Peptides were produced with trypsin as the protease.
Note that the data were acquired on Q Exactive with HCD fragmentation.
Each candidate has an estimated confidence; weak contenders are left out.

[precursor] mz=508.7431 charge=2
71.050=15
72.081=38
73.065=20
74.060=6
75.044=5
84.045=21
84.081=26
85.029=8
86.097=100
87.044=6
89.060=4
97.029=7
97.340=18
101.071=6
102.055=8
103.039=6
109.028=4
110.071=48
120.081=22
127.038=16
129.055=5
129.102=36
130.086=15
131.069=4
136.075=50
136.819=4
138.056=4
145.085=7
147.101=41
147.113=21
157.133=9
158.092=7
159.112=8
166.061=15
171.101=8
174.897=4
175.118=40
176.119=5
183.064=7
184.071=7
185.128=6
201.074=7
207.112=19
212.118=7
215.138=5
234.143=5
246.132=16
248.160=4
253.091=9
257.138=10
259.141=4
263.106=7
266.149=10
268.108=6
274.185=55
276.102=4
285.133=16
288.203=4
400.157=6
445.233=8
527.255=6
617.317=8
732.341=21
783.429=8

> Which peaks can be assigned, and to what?
y1 at 175.118; y2 at 274.185; y5 at 617.317; y6 at 732.341; b2 at 285.133; b3 at 400.157; y1-NH3 at 158.092; a2 at 257.138; imm. V at 72.081; imm. L/I at 86.097; imm. H at 110.071; imm. F at 120.081

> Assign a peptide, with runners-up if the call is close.
FHDIDDVR
Match probability: 0.95

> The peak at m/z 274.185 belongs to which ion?
Peak at m/z 274.185, assigned y2: the last 2 residues (VR), charge 1+.

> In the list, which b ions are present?
b2 and b3.

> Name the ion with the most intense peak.
m/z 86.097 represents imm. L/I, namely the immonium ion of leucine or isoleucine.

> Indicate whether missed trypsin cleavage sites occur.
Missed cleavages: none.